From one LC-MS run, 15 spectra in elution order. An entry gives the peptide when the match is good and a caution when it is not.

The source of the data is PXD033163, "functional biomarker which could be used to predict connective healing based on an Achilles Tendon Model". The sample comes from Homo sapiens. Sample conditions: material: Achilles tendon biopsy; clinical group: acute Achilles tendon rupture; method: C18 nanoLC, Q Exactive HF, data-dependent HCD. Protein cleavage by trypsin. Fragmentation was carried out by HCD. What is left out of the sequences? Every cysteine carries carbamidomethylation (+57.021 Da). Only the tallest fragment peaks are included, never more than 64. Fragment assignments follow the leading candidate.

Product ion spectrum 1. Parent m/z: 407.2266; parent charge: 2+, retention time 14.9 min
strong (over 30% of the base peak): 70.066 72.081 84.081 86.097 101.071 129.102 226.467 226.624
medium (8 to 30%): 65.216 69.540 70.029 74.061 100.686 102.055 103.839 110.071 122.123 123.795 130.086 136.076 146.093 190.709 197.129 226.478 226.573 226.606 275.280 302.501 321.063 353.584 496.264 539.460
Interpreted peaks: -
Interpretation: unidentified

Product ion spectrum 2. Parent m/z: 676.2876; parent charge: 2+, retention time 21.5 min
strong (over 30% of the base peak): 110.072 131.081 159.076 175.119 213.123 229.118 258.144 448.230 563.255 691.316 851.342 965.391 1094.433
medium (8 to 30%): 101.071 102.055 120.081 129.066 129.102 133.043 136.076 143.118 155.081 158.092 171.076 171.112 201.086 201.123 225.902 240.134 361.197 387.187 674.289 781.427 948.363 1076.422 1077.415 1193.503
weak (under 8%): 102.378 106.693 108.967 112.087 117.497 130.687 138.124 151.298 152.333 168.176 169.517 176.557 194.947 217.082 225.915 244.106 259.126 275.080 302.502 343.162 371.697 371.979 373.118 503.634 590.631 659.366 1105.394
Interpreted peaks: 159.076 = b2 | 131.081 = a2 | 965.391 = y7 | 1094.433 = y8 | 175.119 = y1 | 448.230 = y3 | 258.144 = b3 | 851.342 = y6 | 563.255 = y4 | 691.316 = y5 | 229.118 = internal VE | 102.055 = imm. E | 201.123 = internal VE-CO | 1193.503 = y9 | 101.071 = imm. Q | 948.363 = y7-NH3 | 143.118 = internal AV-CO | 1077.415 = y8-NH3 | 361.197 = y2 | 158.092 = y1-NH3 | 1076.422 = y8-H2O | 171.112 = internal AV | 674.289 = y5-NH3 | 133.043 = imm. C(cam) | 387.187 = b4 | 240.134 = b3-H2O | 343.162 = internal VEN | 275.080 = internal NC | 112.087 = imm. R-NH3
Interpretation: SAVENCQDSWR
Reliability: 99%

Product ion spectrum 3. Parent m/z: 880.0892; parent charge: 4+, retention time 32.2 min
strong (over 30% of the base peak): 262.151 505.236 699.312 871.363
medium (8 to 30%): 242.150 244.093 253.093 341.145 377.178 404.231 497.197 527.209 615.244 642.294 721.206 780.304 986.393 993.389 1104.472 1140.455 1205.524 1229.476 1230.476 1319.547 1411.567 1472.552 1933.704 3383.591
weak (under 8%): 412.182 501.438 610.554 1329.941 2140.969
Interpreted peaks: 262.151 = y2 | 871.363 = y8 | 699.312 = y6 | 505.236 = y4 | 377.178 = y3 | 341.145 = internal PDQ | 244.093 = internal DQ | 527.209 = internal PDQAD | 986.393 = y9 | 642.294 = y5 | 1230.476 = y11 M+1 | 1229.476 = y11 | 1472.552 = y13 | 253.093 = internal DH | 780.304 = y14^2+ | 615.244 = y11^2+ | 412.182 = internal PDQA
Interpretation: SNPDQADVDHDFVGDACDSDQDQDGDGHQDSR
Reliability: 90%

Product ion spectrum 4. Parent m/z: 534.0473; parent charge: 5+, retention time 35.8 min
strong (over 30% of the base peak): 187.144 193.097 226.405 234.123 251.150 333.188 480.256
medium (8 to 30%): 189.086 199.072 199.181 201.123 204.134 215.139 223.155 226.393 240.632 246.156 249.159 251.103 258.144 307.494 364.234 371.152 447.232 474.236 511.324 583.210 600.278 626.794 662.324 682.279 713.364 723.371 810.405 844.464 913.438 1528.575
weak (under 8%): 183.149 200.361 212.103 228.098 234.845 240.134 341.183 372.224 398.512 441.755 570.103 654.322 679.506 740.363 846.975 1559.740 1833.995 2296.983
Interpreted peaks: 333.188 = y3 | 251.150 = b2 | 480.256 = y4 | 364.234 = b3 | 223.155 = a2 | 246.156 = y2 | 810.405 = y8 | 713.364 = b6 | 474.236 = y9^2+ | 251.103 = internal SY | 723.371 = y7 | 240.632 = y4^2+
Interpretation: LHLEGYHGTAGDSMSYHSGSVFSAR
Reliability: 90%

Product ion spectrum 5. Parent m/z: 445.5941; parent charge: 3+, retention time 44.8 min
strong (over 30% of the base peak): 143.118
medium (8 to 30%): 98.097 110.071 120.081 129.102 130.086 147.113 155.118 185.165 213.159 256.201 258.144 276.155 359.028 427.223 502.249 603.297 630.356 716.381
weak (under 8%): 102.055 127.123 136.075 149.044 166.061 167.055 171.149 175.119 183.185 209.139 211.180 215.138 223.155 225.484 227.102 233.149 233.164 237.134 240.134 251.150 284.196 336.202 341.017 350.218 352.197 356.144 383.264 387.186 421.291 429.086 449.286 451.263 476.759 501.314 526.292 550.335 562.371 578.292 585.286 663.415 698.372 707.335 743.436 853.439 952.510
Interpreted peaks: 110.071 = imm. H | 502.249 = y4 | 129.102 = y1-H2O | 147.113 = y1 | 276.155 = y2 | 258.144 = y2-H2O | 130.086 = y1-NH3 | 213.159 = b2 | 185.165 = a2 | 102.055 = imm. E | 356.144 = internal EPE | 284.196 = internal LVA | 663.415 = b6 | 550.335 = b5 | 451.263 = internal SHLL
Interpretation: IVSHLLVAEPEK
Reliability: 98%

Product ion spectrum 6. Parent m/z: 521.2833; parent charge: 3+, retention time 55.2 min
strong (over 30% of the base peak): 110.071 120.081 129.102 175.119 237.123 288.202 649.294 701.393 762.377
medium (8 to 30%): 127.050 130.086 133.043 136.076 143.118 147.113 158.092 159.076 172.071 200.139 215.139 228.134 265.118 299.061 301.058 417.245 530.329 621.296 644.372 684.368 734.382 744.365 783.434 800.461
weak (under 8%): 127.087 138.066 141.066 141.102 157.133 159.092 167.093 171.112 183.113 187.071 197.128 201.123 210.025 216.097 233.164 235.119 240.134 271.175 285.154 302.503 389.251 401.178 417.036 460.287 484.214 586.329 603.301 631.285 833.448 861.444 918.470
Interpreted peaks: 120.081 = imm. F | 701.393 = y6 | 762.377 = b6 | 649.294 = b5 | 288.202 = y2 | 175.119 = y1 | 734.382 = a6 | 530.329 = y4 | 800.461 = y7 | 417.245 = y3 | 644.372 = y5 | 684.368 = y6-NH3 | 228.134 = internal NL | 158.092 = y1-NH3 | 621.296 = a5 | 783.434 = y7-NH3 | 744.365 = b6-H2O | 200.139 = internal NL-CO | 172.071 = internal GN | 484.214 = b4-H2O | 271.175 = y2-NH3 | 631.285 = b5-H2O | 918.470 = b8 | 861.444 = b7 | 401.178 = b3 | 285.154 = internal GNL | 833.448 = a7
Interpretation: EDRTFLVGNLEIR
Reliability: 99%

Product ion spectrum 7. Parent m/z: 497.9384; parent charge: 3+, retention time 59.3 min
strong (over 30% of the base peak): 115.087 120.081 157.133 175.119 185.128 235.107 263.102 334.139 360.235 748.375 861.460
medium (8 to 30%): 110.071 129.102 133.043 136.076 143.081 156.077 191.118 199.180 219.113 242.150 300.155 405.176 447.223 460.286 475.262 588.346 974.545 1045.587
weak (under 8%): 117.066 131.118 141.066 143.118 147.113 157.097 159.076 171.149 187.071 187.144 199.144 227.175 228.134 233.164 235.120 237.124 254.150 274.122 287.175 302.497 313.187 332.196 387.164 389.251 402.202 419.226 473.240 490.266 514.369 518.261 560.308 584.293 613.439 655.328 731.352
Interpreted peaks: 120.081 = imm. F | 157.133 = a2 | 334.139 = internal ADF | 748.375 = y6 | 861.460 = y7 | 185.128 = b2 | 360.235 = y3 | 263.102 = internal DF | 235.107 = internal DF-CO | 175.119 = y1 | 588.346 = y5 | 974.545 = y8 | 300.155 = b3 | 475.262 = y4 | 219.113 = internal FA | 1045.587 = y9 | 447.223 = b4 | 405.176 = internal ADFA | 133.043 = imm. C(cam) | 199.180 = internal LL-CO | 191.118 = internal FA-CO | 187.071 = internal AD | 332.196 = internal FAL | 518.261 = b5 | 274.122 = internal LC | 227.175 = internal LL | 159.076 = internal AD-CO | 731.352 = y6-NH3 | 490.266 = a5 | 419.226 = a4
Interpretation: LADFALLCLDGKR
Reliability: 99%

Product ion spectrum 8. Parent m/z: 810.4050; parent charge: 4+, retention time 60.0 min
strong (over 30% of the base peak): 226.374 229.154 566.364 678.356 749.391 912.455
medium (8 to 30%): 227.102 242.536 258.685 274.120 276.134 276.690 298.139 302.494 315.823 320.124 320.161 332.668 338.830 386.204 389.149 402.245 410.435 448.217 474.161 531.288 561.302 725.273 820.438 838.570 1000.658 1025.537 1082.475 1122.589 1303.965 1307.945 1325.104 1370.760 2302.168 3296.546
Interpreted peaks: 678.356 = y5 | 749.391 = y6 | 912.455 = y7 | 276.134 = internal FQ | 402.245 = y3 | 448.217 = b4 | 1122.589 = y9 | 531.288 = y4 | 561.302 = b5 | 1025.537 = y8 | 320.161 = b3
Interpretation: TAFQISMAKPRPNSAEESNGPIYAFENLR
Reliability: 90%

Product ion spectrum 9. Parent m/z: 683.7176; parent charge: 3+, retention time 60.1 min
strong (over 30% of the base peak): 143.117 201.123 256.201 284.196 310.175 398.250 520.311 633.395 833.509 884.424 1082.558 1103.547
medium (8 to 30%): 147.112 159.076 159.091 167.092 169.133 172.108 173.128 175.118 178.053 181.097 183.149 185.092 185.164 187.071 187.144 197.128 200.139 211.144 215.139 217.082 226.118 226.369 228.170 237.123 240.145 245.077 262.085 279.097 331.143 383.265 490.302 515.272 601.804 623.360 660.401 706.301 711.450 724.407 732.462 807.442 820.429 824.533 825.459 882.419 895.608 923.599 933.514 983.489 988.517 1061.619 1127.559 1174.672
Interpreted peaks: 520.311 = y4 | 398.250 = b3 | 1103.547 = b9 | 310.175 = y2 | 833.509 = y7 | 633.395 = y5 | 732.462 = y6 | 825.459 = b7 | 623.360 = b5 | 147.112 = y1 | 1061.619 = y9 | 724.407 = b6 | 706.301 = internal PQTTYD | 988.517 = b8 | 807.442 = b7-H2O
Interpretation: RLQPQTTYDITVLPIYK
Reliability: 99%

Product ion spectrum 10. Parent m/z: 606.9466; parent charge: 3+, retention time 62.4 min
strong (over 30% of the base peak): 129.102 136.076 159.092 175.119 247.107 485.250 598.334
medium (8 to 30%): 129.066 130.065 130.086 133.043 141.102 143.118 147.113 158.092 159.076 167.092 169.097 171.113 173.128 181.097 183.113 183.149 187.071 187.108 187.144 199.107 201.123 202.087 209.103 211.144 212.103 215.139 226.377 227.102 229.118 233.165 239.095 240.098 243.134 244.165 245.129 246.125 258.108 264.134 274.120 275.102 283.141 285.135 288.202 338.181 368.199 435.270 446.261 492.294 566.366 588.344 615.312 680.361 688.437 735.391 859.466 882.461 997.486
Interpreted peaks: 136.076 = imm. Y | 175.119 = y1 | 598.334 = y4 | 485.250 = y3 | 735.391 = y5 | 133.043 = imm. C(cam) | 882.461 = y6 | 997.486 = y7 | 264.134 = a2 | 274.120 = b2-H2O | 158.092 = y1-NH3 | 338.181 = y2 | 368.199 = y5^2+ | 275.102 = b2-NH3
Interpretation: QYEQCLDFHLFYR
Reliability: 99%

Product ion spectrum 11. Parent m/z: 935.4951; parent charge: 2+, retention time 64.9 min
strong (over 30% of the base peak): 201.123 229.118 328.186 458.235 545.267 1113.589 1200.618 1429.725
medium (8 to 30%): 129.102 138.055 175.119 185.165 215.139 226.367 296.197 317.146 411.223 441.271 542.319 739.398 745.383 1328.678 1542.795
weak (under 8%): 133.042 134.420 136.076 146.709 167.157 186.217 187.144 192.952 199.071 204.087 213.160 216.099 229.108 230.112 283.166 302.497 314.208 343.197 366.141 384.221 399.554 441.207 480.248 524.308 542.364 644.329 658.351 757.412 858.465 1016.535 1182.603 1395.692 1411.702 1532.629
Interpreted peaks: -
Interpretation: no peptide assigned

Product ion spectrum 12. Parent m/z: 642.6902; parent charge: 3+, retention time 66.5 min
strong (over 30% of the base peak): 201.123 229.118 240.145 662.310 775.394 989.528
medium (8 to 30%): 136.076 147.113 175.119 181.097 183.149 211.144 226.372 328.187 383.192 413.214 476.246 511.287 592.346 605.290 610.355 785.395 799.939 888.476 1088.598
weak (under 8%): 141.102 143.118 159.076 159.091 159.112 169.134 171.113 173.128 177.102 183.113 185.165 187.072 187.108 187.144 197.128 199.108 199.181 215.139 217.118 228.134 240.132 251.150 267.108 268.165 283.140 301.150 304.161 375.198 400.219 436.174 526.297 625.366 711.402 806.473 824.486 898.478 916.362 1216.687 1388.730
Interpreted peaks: 201.123 = a2 | 229.118 = b2 | 662.310 = y6 | 989.528 = y9 | 775.394 = y7 | 183.149 = internal PL-CO | 799.939 = y15^2+ | 175.119 = y1 | 383.192 = internal PLGD | 476.246 = y4 | 511.287 = b10-NH3^2+ | 1088.598 = y10 | 211.144 = internal PL | 888.476 = y8 | 610.355 = internal PLGDKV | 605.290 = y5 | 328.187 = b3 | 215.139 = internal TI | 143.118 = internal LG-CO | 268.165 = internal PLG | 375.198 = y3 | 187.144 = internal TI-CO | 197.128 = internal VP | 1388.730 = y13 | 400.219 = internal GDKV | 169.134 = internal VP-CO | 1216.687 = y11 | 171.113 = internal LG | 301.150 = internal GDK | 304.161 = y2 | 187.072 = internal GE | 159.076 = internal GE-CO
Interpretation: DLVPLGDKVTILGETAER
Reliability: 99%

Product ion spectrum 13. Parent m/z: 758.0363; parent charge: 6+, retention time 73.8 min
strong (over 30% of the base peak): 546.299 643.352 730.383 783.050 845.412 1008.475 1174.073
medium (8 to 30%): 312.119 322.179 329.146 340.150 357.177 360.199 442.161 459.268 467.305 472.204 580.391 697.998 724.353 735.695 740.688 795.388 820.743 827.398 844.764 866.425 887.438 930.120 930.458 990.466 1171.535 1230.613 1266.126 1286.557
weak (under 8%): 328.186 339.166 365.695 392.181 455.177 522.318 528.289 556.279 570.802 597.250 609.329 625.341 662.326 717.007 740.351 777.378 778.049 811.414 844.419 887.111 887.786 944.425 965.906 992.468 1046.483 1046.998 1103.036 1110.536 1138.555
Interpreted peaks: 643.352 = y6 | 783.050 = b21^3+ | 845.412 = y8 | 730.383 = y7 | 546.299 = y5 | 1008.475 = y9 | 1174.073 = b21^2+ | 322.179 = y6^2+ | 735.695 = b19^3+ | 930.458 = b25^3+ M+1 | 360.199 = y3 | 459.268 = y4 | 1286.557 = y11 | 357.177 = y7-NH3^2+ | 827.398 = y8-H2O | 472.204 = internal NELD | 697.998 = b18^3+ | 329.146 = internal AQE | 820.743 = b22^3+ | 442.161 = internal DYY | 1230.613 = b22^2+ | 990.466 = y9-H2O | 1171.535 = y10 | 1266.126 = b23^2+ | 887.438 = b24^3+ M+1 | 930.120 = b25^3+ | 365.695 = y7^2+ | 844.419 = b23^3+ | 1046.483 = b18^2+ | 625.341 = y6-H2O | 1138.555 = b20^2+ | 528.289 = y5-H2O | 1103.036 = b19^2+ | 887.111 = b24^3+ | 392.181 = internal LDY
Interpretation: KHEAFESDLAAHQDRVEQIAAIAQELNELDYYDSPSVNAR
Reliability: 90%

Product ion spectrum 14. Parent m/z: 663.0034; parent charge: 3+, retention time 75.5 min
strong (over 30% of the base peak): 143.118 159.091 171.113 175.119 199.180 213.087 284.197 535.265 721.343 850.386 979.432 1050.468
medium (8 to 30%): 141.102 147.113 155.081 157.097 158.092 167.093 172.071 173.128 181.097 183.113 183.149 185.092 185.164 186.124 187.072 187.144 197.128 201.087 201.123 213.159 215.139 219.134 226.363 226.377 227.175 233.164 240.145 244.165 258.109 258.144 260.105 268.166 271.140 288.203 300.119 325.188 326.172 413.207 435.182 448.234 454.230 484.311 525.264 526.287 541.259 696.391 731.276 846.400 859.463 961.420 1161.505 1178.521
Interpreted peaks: 143.118 = a2 | 171.113 = b2 | 721.343 = y5 | 535.265 = y4 | 175.119 = y1 | 850.386 = y6 | 159.091 = imm. W | 284.197 = b3 | 1050.468 = y8 | 979.432 = y7 | 199.180 = internal LL-CO | 213.087 = internal PD | 227.175 = internal LL | 173.128 = internal LS-CO | 300.119 = internal SPD | 201.123 = internal LS | 454.230 = internal PDLQ | 326.172 = internal PDL | 448.234 = y3 | 185.164 = internal VL-CO | 185.092 = internal SP | 201.087 = internal AE | 288.203 = y2 | 525.264 = internal PDLQA | 157.097 = internal SP-CO | 1178.521 = y9 | 183.113 = internal LS-H2O | 213.159 = internal VL | 158.092 = y1-NH3 | 484.311 = b5 | 961.420 = y7-H2O | 1161.505 = y9-NH3 | 696.391 = b7
Interpretation: AVLLSPDLQAEEWSCLR
Reliability: 99%

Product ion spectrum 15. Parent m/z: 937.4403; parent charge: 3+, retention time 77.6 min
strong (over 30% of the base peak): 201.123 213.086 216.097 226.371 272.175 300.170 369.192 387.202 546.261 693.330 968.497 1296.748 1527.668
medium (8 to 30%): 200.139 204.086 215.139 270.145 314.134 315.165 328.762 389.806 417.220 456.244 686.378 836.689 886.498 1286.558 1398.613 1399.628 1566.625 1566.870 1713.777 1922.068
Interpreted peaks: 300.170 = b2 | 272.175 = a2 | 968.497 = y7 | 369.192 = b3-H2O | 693.330 = y5 | 213.086 = internal PD | 387.202 = b3 | 201.123 = internal SL | 546.261 = y4 | 1527.668 = y12 | 1399.628 = y11 M+1 | 315.165 = internal SLN | 417.220 = y3 | 1398.613 = y11 | 314.134 = internal PDT
Interpretation: LWSLNPDTGLWEEEGDFKFENQR
Reliability: 90%